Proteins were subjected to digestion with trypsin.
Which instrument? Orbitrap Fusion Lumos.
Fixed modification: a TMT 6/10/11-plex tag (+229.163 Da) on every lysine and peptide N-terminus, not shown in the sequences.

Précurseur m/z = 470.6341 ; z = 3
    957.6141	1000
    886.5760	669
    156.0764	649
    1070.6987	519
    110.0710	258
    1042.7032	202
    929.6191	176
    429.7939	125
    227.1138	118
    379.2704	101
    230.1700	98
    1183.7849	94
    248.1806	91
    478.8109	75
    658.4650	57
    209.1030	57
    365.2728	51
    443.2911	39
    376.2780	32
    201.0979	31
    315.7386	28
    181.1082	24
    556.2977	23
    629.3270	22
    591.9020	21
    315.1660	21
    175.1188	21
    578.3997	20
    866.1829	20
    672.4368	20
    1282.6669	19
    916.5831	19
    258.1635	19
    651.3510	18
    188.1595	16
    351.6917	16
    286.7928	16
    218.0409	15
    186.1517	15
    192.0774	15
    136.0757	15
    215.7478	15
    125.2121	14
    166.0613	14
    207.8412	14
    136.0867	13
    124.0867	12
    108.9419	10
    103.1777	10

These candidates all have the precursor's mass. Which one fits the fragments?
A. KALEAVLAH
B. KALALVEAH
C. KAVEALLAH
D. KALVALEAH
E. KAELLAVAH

C, KAVEALLAH. Tally of matched b and y ions: 5 for A, 4 for B, 8 for C, 4 for D and 4 for E.

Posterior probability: 99%
Peak labels:
* 110.07 = imm. H
* 156.08 = y1
* 209.10 = y2-18
* 227.11 = y2
* 230.17 = cleaved tag
* 379.27 = b3^2+
* 658.47 = b2
* 886.58 = b4
* 929.62 = a5
* 957.61 = b5
* 1042.70 = a6
* 1070.70 = b6
* 1183.78 = b7